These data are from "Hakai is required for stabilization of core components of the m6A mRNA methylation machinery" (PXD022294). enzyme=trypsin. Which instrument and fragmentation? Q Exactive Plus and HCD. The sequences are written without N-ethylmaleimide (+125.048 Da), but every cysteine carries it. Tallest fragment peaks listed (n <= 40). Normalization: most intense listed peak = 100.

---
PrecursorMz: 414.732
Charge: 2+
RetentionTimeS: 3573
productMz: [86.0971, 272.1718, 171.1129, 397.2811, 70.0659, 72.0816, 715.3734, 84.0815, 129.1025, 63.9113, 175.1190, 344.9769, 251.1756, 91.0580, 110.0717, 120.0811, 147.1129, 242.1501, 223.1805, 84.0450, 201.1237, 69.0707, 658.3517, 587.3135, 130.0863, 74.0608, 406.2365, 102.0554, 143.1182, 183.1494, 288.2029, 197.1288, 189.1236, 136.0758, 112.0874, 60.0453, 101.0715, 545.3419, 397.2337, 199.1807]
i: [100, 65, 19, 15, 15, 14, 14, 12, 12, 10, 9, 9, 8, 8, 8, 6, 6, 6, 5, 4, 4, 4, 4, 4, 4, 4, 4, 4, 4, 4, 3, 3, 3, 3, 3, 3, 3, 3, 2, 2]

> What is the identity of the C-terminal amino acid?
Arginine (R).

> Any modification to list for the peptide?
None to report.

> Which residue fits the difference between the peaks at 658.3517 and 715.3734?
Delta = 57.0217; match: glycine (G) (residue mass 57.0215).

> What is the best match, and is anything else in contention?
{"IGASIDPR": "99%"}

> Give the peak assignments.
imm(S)	60.0453
imm(P)	70.0659
imm(L/I)	86.0971
imm(R-NH3)	112.0874
a2	143.1182
b2	171.1129
y1	175.1190
int(SI)	201.1237
b3	242.1501
y2	272.1718
y5	587.3135
y6	658.3517
y7	715.3734

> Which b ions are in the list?
b2 and b3.

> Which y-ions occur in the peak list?
y1, y2, y5, y6 and y7.

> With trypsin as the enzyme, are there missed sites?
Zero.